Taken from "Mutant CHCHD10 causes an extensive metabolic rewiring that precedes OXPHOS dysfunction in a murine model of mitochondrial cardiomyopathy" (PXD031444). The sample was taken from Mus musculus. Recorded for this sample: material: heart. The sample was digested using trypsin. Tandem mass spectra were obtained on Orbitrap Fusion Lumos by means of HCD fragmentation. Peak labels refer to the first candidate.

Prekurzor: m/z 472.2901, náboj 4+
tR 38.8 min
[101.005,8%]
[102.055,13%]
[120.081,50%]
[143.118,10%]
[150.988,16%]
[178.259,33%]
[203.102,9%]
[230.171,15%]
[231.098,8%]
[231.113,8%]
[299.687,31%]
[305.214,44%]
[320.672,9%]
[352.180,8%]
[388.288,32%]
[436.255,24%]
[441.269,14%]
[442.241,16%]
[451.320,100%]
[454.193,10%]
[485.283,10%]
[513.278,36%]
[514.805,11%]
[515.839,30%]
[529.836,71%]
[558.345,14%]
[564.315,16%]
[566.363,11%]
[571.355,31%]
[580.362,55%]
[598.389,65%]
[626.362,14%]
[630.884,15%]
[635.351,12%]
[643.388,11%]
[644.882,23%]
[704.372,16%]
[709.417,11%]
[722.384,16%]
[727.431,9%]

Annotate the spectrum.
y(1) +K(+304.21) (451.32); y(2) +F (598.39); y(3) +E (727.43); b(4) (442.24); b(5) +A (513.28); b(6) +L (626.36); b(7)(2+) +K(+304.21) (529.84); b(8)(2+) +T (580.36); b(9)(2+) +E (644.88); y(3)-H2O (709.42); b(8)-H2O(2+) (571.36); a(2) (143.12); a(5) (485.28); internal TE-CO (203.10); internal TE (231.10); imm E (102.06); imm F (120.08); tag ion (305.21)

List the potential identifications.
1) AVRDALK(+304.21)TEFK(+304.21), 99%